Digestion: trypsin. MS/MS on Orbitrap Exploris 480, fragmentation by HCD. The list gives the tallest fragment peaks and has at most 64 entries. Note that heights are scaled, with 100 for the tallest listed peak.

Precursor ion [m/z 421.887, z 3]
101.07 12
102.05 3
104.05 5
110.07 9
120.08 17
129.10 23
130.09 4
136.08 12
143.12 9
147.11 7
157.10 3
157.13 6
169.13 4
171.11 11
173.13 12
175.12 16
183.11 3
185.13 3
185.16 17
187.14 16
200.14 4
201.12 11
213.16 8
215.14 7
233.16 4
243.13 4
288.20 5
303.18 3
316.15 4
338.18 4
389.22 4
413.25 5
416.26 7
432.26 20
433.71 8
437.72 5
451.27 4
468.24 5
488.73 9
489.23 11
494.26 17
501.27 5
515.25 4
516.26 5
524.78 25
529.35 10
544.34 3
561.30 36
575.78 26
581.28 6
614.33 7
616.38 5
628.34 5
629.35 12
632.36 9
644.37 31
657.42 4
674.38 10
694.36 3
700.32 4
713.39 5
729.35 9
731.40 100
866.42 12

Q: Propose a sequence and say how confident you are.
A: IGVQHDYIYR, 0.99

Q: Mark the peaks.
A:
| m/z | ion |
|---|---|
| 175.12 | y1 |
| 338.18 | y2 |
| 451.27 | y3 |
| 614.33 | y4 |
| 729.35 | y5 |
| 866.42 | y6 |
| 433.71 | y6++ |
| 575.78 | y9++ |
| 171.11 | b2 |
| 488.73 | y7-H2O++ |
| 489.23 | y7-NH3++ |
| 143.12 | a2 |
| 101.07 | immonium Q |
| 110.07 | immonium H |
| 136.08 | immonium Y |

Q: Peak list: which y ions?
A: y1, y2, y3, y4, y5, y6 and y9.

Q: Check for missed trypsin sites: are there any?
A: There are none.

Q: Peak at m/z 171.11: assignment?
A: Identity of m/z 171.11: b2 - the first 2 residues (IG), charge 1+.

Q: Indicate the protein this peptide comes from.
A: 4-alpha-glucanotransferase (malQ, A0A6N2VQ38, Bacteroides intestinalis), residues 671 to 680; number of other genes with the same peptide: 6.